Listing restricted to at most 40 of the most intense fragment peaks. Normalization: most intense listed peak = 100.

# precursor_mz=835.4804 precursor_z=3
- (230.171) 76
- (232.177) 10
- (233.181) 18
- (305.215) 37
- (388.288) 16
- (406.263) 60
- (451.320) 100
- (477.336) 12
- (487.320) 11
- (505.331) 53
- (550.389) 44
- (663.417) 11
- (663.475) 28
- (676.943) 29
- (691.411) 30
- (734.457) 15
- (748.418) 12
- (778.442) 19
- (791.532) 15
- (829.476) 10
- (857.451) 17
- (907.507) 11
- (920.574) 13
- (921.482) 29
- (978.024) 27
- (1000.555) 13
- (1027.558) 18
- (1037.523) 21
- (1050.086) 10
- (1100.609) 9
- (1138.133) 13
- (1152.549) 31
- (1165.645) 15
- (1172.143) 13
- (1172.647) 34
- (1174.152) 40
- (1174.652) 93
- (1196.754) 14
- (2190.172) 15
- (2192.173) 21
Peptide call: [+304.2071]-TVWSSGDDK[+304.2071]EQLVK[+304.2071] (confident, 99%)
Modifications: a TMTpro tag on the N-terminus, a TMTpro tag on K9 and a TMTpro tag on K14; Chemical formula: C93[13C]21H185N21[15N]6O34; Monoisotopic mass: 2503.4104 Da; Precursor error: +3.6 ppm; Share of listed intensity explained: 62%; Bond coverage: 11 of 13; Precursor neutral mass: 2503.419 Da
Marked peaks:
whole tag	305.215
b1	406.263
y1	451.320
a2	477.336
b2-H2O	487.320
b2	505.331
y2	550.389
a3	663.417
y3	663.475
y6++	676.943
b3	691.411
y7++	734.457
b4	778.442
y4	791.532
precursor-H2O+++	829.476
b10++	857.451
y11++	907.507
y5	920.574
b11++	921.482
b12++	978.024
y12++	1000.555
b13++	1027.558
b7	1037.523
y13++	1050.086
b8	1152.549

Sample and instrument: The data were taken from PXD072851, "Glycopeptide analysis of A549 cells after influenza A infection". Recorded for this sample: organism: Homo sapiens; influenza A virus; strain: A549; material: cells; fraction: F14. Proteolysis: trypsin. Tandem mass spectra were obtained by HCD.